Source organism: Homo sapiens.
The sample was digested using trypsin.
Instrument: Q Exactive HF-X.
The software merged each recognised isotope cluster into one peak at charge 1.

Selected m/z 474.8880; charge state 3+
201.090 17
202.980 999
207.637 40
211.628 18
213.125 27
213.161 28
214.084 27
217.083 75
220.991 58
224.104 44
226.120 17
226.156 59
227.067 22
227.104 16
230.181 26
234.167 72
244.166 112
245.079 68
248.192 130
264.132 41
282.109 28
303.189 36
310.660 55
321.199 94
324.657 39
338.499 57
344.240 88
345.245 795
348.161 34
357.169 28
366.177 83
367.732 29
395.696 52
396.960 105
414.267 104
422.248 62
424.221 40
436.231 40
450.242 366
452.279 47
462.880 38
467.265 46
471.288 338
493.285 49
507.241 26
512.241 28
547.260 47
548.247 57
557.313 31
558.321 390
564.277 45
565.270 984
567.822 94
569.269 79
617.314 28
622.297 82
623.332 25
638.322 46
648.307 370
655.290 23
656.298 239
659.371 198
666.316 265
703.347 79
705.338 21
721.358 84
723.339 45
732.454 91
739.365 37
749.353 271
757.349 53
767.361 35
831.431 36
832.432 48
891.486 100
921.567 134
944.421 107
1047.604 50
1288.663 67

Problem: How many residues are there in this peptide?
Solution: 13 residues long.

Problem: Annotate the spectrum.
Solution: 248.192 [y2+], 345.245 [y3+], 512.241 [y4+], 569.269 [y5+], 656.298 [y6+], 757.349 [y7+], 234.167 [b2+], 321.199 [b3+], 450.242 [b4+], 565.270 [b5+], 666.316 [b6+], 767.361 [b7+], 230.181 [y2-H2O+], 414.267 [y4-H3PO4+], 207.637 [y4-H3PO4++], 471.288 [y5-H3PO4+], 558.321 [y6-H3PO4+], 659.371 [y7-H3PO4+], 303.189 [b3-H2O+], 547.260 [b5-H2O+], 548.247 [b5-NH3+], 648.307 [b6-H2O+], 324.657 [b6-H2O++], 749.353 [b7-H2O+], 422.248 [a4+], 638.322 [a6+], 739.365 [a7+], 217.083 [int SE], 227.067 [int ED-H2O], 245.079 [int ED]

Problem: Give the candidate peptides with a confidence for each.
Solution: R[+6.0201]ASEDTTSGS[+79.9663]PPK[+4.0251]
Confidence: 99%

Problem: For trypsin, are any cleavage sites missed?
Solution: Missed cleavages: none.

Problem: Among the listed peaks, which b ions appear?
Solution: b2, b3, b4, b5, b6 and b7.